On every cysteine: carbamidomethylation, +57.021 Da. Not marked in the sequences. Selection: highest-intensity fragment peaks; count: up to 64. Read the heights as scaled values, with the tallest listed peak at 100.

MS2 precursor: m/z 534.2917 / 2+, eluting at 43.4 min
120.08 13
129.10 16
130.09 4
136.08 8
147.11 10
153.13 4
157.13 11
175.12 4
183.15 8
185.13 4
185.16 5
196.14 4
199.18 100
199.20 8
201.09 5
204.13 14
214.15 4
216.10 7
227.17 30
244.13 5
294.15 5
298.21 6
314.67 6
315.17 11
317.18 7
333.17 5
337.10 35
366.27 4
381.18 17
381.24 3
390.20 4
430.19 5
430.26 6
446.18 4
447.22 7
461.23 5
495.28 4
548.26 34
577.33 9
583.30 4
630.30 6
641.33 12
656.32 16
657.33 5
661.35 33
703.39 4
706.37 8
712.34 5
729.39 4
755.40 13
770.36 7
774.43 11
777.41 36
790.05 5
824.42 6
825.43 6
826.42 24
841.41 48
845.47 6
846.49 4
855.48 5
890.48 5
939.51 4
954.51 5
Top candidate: LIAEFLSM[+15.9949]K, very strong
Chemical formula: C49H82N10O14S
Monoisotopic mass: 1066.5733 Da
Error: -4.1 ppm
Explained intensity: 47%
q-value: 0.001
Order not fixed by the main ion series: F5-L6
Peak annotations: 147.11 [y1+] | 294.15 [y2+] | 381.18 [y3+] | 641.33 [y5+] | 841.41 [y7+] | 227.17 [b2+] | 298.21 [b3+] | 774.43 [b7+] | 129.10 [y1-H2O+] | 130.09 [y1-NH3+] | 317.18 [y3-CH4SO+] | 577.33 [y5-CH4SO+] | 706.37 [y6-CH4SO+] | 777.41 [y7-CH4SO+] | 199.18 [a2+] | 390.20 [internal-EFL] | 461.23 [internal-IAEF] | 120.08 [Imm-F]

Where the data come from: The origin of the sample is Caenorhabditis elegans. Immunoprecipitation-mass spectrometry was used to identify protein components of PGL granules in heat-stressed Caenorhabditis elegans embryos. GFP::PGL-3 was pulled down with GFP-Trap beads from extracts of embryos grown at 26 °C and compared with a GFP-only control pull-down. Recorded for this sample: material: embryos; treatment: heat stress (26 °C); extract: GFP-Trap immunoprecipitation. Proteolysis: trypsin. Fragment spectra were generated by HCD and measured on Orbitrap Exploris 480.